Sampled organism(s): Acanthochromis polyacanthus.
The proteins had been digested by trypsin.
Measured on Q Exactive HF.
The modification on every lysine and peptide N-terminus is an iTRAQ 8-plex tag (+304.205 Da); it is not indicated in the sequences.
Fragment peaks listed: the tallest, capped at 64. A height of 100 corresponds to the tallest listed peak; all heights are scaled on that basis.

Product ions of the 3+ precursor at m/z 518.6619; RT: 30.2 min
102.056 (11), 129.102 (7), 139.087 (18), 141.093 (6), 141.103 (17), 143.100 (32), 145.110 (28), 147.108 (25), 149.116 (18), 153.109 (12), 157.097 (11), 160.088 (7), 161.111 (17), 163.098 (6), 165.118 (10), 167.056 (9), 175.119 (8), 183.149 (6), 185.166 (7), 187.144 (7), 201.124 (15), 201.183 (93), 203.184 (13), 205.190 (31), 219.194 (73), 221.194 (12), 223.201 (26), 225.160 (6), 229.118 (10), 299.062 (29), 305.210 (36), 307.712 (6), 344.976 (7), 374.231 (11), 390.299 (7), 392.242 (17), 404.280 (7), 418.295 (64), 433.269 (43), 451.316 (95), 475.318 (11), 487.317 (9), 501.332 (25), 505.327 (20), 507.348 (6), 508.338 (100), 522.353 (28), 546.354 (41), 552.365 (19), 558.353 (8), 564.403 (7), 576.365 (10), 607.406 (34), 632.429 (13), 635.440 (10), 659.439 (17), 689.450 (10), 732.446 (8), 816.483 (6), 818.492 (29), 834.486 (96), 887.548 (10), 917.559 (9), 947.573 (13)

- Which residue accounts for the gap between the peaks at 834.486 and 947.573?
  Delta = 113.087; match: leucine or isoleucine (L/I) (residue mass 113.084).

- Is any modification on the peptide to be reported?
  None to report.

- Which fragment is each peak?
  305.21 -> tag ion; 390.30 -> a1; 418.30 -> b1; 451.32 -> y1; 501.33 -> b2-H2O; 508.34 -> y2; 607.41 -> y3; 632.43 -> b3; 816.48 -> b5-H2O; 818.49 -> y5-NH3; 834.49 -> b5; 947.57 -> b6

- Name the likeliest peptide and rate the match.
  LTLSDIVGK (prob. 99%)

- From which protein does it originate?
  WD repeat domain 7 (A0A3Q1H3F5), residues 856 to 864; the same sequence is also encoded elsewhere (other genes: 1).

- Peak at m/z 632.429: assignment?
  The peak at m/z 632.429 belongs to b3, i.e. the first 3 residues (LTL), charge 1+.